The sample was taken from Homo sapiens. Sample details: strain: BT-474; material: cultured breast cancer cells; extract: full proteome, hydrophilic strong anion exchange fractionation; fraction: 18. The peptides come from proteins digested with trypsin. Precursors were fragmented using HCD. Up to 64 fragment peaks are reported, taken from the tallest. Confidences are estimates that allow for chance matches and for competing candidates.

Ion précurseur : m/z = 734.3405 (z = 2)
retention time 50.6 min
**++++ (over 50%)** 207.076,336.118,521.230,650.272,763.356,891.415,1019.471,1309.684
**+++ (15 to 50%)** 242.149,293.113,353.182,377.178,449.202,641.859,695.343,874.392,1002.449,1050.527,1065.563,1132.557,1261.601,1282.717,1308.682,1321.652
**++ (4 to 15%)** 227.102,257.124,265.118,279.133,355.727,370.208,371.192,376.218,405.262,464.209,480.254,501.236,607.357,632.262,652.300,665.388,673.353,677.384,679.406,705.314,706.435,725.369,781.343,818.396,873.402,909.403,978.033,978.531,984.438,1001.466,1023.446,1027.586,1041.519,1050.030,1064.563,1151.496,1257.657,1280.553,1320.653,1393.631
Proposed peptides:
#1 [Carbamyl]-YELQQLEGSSDR - confident
Modified residues: carbamylation on the N-terminus; Chemical formula: C60H94N18O25; Theoretical neutral mass: 1466.6638 Da; Error: +1.8 ppm; Intensity explained: 61%; Source protein: DNA repair protein RAD50 (RAD50, Q92878); Residues: 462-473; Taxon: Homo sapiens; Observed mass: 1466.666 Da; Order not shown by the fragments: S10-R12
Explained peaks: y3 at 377.178; y4 at 464.209; y5 at 521.230; y6 at 650.272; y7 at 763.356; y8 at 891.415; y9 at 1019.471; y10 at 1132.557; y11 at 1261.601; b1 at 207.076; b2 at 336.118; b3 at 449.202; b5 at 705.314; b6 at 818.396; y6-H2O at 632.262; y8-H2O at 873.402; y8-NH3 at 874.392; y9-H2O at 1001.466; y9-NH3 at 1002.449; y9-H2O 2+ at 501.236; int(LQ) at 242.149; int(QQ) at 257.124; int(ELQ-H2O) at 353.182; int(LQQ) at 370.208; int(ELQ) at 371.192